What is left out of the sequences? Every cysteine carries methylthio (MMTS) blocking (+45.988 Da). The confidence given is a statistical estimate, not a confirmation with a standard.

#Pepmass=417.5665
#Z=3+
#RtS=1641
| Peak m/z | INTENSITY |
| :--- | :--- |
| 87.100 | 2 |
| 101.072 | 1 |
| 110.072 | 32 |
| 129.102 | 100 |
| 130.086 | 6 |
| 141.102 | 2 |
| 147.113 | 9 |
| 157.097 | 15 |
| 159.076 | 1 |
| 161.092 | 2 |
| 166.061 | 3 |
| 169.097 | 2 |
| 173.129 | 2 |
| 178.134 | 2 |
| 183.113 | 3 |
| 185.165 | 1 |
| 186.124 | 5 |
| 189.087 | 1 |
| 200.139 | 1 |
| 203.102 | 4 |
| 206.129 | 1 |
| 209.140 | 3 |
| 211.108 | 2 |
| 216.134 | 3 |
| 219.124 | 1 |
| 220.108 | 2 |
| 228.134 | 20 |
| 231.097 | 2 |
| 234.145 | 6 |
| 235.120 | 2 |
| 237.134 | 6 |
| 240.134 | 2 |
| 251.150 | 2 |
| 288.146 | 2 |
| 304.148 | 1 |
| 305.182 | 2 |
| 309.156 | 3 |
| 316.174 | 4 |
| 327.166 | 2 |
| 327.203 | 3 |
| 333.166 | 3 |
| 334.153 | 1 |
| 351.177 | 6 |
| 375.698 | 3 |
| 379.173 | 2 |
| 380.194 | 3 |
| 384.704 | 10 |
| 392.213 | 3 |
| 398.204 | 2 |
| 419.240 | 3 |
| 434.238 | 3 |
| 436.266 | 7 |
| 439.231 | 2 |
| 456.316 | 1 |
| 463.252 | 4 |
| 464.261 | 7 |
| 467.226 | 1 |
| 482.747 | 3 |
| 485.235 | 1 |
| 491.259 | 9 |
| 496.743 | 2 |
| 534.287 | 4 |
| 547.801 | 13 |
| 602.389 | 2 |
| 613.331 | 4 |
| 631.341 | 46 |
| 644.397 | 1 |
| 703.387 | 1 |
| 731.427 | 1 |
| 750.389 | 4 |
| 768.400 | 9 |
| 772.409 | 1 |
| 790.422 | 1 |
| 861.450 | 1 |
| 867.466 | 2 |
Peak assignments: 147.113 = y1; 234.145 = y2; 305.182 = y3; 392.213 = y4; 463.252 = y5; 534.287 = y6; 631.341 = y7; 316.174 = y7²⁺; 768.400 = y8; 384.704 = y8²⁺; 867.466 = y9; 434.238 = y9²⁺; 491.259 = y10²⁺; 547.801 = y11²⁺; 157.097 = b2; 130.086 = y1-NH3; 216.134 = y2-H2O; 613.331 = y7-H2O; 750.389 = y8-H2O; 375.698 = y8-H2O²⁺; 482.747 = y10-NH3²⁺; 129.102 = a2; 141.102 = int(PA-CO); 159.076 = int(AS); 169.097 = int(PA); 200.139 = int(LN-CO); 209.140 = int(VH-CO); 228.134 = int(LN); 235.120 = int(HP); 237.134 = int(VH); 240.134 = int(PAA); 327.166 = int(PAAS); 327.203 = int(VLN); 351.177 = int(NVH); 398.204 = int(PAASA); 464.261 = int(LNVH); 485.235 = int(PAASAS); 110.072 = H immonium
Top candidate: GVLNVHPAASASK
Confidence: very strong
Formula: C54H91N17O17
Matched intensity: 82%
Cleavages seen: 11 of 12
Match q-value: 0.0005
Protein: PHD finger protein 3 (PHF3, Q92576)
Taxon: Homo sapiens
Precursor neutral mass: 1249.678 Da

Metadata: The origin of the sample is Homo sapiens. The sample: strain: HEK293T; material: cells (anti-FLAG immunoprecipitate); time: 48 h after transfection; extract: glycine eluate, trypsin digest. Digested with trypsin. Recorded with HCD fragmentation (instrument: Q Exactive).